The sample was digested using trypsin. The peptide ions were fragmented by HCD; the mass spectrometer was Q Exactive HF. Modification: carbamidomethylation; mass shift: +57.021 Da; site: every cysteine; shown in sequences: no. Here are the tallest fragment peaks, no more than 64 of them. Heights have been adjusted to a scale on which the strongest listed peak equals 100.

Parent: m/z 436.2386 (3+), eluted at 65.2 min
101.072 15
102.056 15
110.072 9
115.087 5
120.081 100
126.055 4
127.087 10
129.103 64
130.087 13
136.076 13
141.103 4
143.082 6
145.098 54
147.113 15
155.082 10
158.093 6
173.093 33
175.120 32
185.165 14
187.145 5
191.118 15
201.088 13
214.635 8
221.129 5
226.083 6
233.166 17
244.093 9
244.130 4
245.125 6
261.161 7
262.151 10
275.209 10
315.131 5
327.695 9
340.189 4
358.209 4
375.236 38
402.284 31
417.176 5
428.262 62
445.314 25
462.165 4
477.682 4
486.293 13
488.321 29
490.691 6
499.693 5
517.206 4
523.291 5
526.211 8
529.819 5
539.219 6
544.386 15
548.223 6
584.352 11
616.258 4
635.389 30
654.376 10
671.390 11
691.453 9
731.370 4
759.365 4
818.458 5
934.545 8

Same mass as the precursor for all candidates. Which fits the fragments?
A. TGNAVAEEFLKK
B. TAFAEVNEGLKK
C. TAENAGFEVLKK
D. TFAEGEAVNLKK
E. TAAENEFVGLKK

Answer: E, TAAENEFVGLKK.

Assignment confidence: 0.99
Peak identities:
| m/z | ion |
|---|---|
| 102.056 | imm(E) |
| 120.081 | imm(F) |
| 129.103 | y1-H2O |
| 130.087 | y1-NH3 |
| 145.098 | a2 |
| 147.113 | y1 |
| 155.082 | b2-H2O |
| 173.093 | b2 |
| 244.130 | b3 |
| 275.209 | y2 |
| 315.131 | internal AEN |
| 445.314 | y4 |
| 523.291 | y9-H2O(2+) |
| 544.386 | y5 |
| 616.258 | b6 |
| 691.453 | y6 |
| 934.545 | y8 |